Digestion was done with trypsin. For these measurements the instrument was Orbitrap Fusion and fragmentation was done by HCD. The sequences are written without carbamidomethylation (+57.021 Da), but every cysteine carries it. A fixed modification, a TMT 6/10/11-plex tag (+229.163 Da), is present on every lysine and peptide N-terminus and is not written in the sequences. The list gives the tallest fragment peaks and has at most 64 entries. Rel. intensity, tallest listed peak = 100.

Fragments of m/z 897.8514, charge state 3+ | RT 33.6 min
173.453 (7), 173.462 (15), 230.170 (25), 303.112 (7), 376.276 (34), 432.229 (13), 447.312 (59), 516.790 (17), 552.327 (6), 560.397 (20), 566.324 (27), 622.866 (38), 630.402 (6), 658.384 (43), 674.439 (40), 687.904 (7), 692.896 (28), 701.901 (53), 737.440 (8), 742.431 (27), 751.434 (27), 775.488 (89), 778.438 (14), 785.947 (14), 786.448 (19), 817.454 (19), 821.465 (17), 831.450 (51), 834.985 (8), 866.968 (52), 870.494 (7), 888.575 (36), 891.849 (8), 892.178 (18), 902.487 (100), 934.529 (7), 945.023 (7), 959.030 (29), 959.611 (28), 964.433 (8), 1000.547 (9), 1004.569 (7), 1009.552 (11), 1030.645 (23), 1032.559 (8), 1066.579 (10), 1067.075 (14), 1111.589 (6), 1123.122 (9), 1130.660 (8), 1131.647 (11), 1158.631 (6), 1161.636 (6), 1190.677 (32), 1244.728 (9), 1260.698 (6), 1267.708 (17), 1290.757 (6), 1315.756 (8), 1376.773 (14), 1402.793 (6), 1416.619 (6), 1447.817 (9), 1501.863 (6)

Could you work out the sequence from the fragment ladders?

Precursor (3+) at m/z 897.8514: neutral mass 2690.532 Da.

Start at 19.018 (water plus a proton) and follow the y series from the C-terminus:
y1 376.276: +357.258 = K(+229.16)
y2 447.312: +71.036 = A
y3 560.397: +113.085 = L/I
y4 674.439: +114.042 = N
y5 775.488: +101.049 = T
y6 888.575: +113.087 = L/I
y7 959.611: +71.036 = A
y8 1030.645: +71.034 = A
y9 1190.677: +160.032 = C(+57.02)
y 1376.773: +186.096 = perhaps W, or S + V (order unknown)
y 1447.817: +71.044 = A
The last y ion falls 1243.72 short of MH+, which corresponds to an unassigned stretch

b series from the N-terminal end, starting value H+ (1.007):
b2 432.229: +431.222 = perhaps A + M, or D + S, after taking off the terminal +229.16 (order unknown)
b 1131.647: +699.418 = an unassigned stretch
b 1244.728: +113.081 = L/I
b 1315.756: +71.028 = A
b 1402.793: +87.037 = S
b 1501.863: +99.070 = V

Putting the steps together: [gap 431.222][gap 699.418]LASVCAALTNLAK. This is not a full sequence. Each L may be isoleucine.

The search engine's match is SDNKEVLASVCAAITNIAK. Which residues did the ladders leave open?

Gap 431.222 -> [TMT6plex]-SD (431.222)
Gap 699.418 -> NK[TMT6plex]EV (699.412)
The whole peptide comes to 2690.525 Da, against 2690.532 measured.

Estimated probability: 99%
Peak identities:
902.49	b13 2+
775.49	y5
447.31	y2
701.90	b9 2+
866.97	b12 2+
831.45	b11 2+
658.38	b8 2+
674.44	y4
622.87	b7 2+
888.58	y6
376.28	y1
1190.68	y9
959.03	b14 2+
959.61	y7
692.90	b9-H2O 2+
751.43	b10 2+
566.32	b6 2+
742.43	b10-H2O 2+
230.17	whole tag
1030.65	y8
560.40	y3
892.18	precursor-NH3 3+
516.79	b5 2+
1067.08	b16 2+ isotope
1376.77	y11
432.23	b2
1009.55	b15 2+
1131.65	b6
1066.58	b16 2+
1123.12	b17 2+
1000.55	b15-H2O 2+
1244.73	b7
1447.82	y12
891.85	precursor-H2O 3+
1315.76	b8
1130.66	y17 2+
303.11	int CAA
1158.63	b18 2+
1402.79	b9
1501.86	b10